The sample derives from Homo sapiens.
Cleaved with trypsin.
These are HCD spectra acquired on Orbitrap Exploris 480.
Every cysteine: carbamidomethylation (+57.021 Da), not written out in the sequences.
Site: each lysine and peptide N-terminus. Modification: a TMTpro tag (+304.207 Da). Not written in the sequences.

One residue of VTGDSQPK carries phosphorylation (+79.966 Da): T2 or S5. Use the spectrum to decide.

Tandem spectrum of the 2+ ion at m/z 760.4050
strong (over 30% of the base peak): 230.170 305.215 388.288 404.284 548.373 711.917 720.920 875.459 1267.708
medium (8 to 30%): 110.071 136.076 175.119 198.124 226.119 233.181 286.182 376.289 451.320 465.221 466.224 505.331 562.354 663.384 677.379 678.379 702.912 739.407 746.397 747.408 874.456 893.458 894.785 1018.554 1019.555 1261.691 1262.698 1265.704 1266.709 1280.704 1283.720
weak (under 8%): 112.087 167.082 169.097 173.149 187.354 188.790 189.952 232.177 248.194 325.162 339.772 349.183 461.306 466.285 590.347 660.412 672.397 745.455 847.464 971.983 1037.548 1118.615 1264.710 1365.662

The observation of b2 at 505.331, b3 at 562.354 and b4 at 677.379 is consistent with S5 and inconsistent with T2. The site of modification is S5; the peptide is VTGDS[Phospho]QPK.

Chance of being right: 99%
Fragment ions: y1 = 451.320, y2 = 548.373, b1 = 404.284, b2 = 505.331, b3 = 562.354, b4 = 677.379, y4-H3PO4 = 745.455, y7-H3PO4 = 1018.554, b5-H3PO4 = 746.397, b6-H3PO4 = 874.456, a1 = 376.289, tag ion = 305.215